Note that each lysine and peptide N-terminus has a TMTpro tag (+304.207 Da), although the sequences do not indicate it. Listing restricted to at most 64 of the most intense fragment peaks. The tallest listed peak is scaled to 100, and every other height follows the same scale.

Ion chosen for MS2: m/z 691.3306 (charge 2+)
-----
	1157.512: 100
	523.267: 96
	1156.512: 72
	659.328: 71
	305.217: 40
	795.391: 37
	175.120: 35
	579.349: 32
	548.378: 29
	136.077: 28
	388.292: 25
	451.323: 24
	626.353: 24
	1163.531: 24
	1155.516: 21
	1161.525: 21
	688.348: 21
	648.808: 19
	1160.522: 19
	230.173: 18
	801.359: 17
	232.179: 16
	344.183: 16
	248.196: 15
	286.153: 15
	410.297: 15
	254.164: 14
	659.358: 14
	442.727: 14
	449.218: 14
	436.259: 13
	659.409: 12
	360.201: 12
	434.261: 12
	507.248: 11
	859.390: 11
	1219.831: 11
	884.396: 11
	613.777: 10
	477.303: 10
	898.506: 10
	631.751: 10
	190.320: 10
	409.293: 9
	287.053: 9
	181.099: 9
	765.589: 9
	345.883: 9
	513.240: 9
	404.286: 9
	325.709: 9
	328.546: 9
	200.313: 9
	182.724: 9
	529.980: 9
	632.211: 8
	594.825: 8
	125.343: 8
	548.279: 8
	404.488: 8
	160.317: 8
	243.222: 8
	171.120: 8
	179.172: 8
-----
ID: EM(+15.99)YDYQGR, 0.95
Modifications: oxidation on M2 | Matched intensity: 30% | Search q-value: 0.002 | Protein's organism: Mus musculus | Measured neutral mass: 1380.647 Da
Ions assigned: 136.077 is imm(Y) | 175.120 is y1 | 305.217 is cleaved tag | 360.201 is y3 | 434.261 is b1 | 523.267 is y4 | 659.328 is parent-CH4SO^2+ | 795.391 is b4-CH4SO | 801.359 is y6 | 859.390 is b4 | 884.396 is y7-CH4SO

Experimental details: The sample comes from Mus musculus. The sample: run type: fraction series; material: cerebellum; fraction: 42. The digestion used trypsin. Instrument: Orbitrap Exploris 480; fragmentation: HCD.